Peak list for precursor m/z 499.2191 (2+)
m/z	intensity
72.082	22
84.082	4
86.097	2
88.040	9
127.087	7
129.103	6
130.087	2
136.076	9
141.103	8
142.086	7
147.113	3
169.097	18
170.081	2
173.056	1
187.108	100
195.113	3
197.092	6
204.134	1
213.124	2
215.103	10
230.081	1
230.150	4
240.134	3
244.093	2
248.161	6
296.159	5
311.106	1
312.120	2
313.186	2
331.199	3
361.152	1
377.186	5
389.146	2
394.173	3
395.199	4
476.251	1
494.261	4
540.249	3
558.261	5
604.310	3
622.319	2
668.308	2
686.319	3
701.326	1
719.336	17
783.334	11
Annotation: 147.113 -> y1 +K; 248.161 -> y2 +T; 395.199 -> y3 +M(+15.99); 558.261 -> y4 +Y; 686.319 -> y6 +GA; 783.334 -> y7 +D(-18.01); 215.103 -> b2 +DV; 312.120 -> b3 +D(-18.01); 129.103 -> y1-H2O; 130.087 -> y1-NH3; 230.150 -> y2-H2O; 331.199 -> y3-CH4SO; 377.186 -> y3-H2O; 494.261 -> y4-CH4SO; 540.249 -> y4-H2O; 622.319 -> y6-CH4SO; 668.308 -> y6-H2O; 719.336 -> y7-CH4SO; 197.092 -> b2-H2O; 88.040 -> a1; 187.108 -> a2; 311.106 -> int YM(+15.99); 389.146 -> int D(-18.01)GAY; 72.082 -> immonium V; 84.082 -> immonium K-NH3; 136.076 -> immonium Y
First choice: DVD(-18.01)GAYM(+15.99)TK [0.85]; or D(-18.01)VDGAYM(+15.99)TK [0.05]
Formula: C42H64N10O16S
Calculated monoisotopic mass: 996.4222 Da
Precursor error: +1.4 ppm
Intensity explained: 77%
Protein match: Keratin, type II cytoskeletal 1 (KRT1, P04264)
Residues: 290-298
Organism: Homo sapiens
Precursor neutral mass: 996.424 Da
Order taken from the database: D1-V2, G4-A5

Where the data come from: organism=Homo sapiens. Recorded for this sample: material: pottery residue (ceramic sherd powder); setting: archaeological site, Early Bronze Age ritual enclosure; time: Early Bronze Age (third millennium BCE); extract: sequential acidic and alkaline SDS extraction, pooled. Digestion of the proteins employed trypsin. MS instrument: Q Exactive Plus. Fragment peaks have been charge-reduced to 1+ wherever their charge could be determined.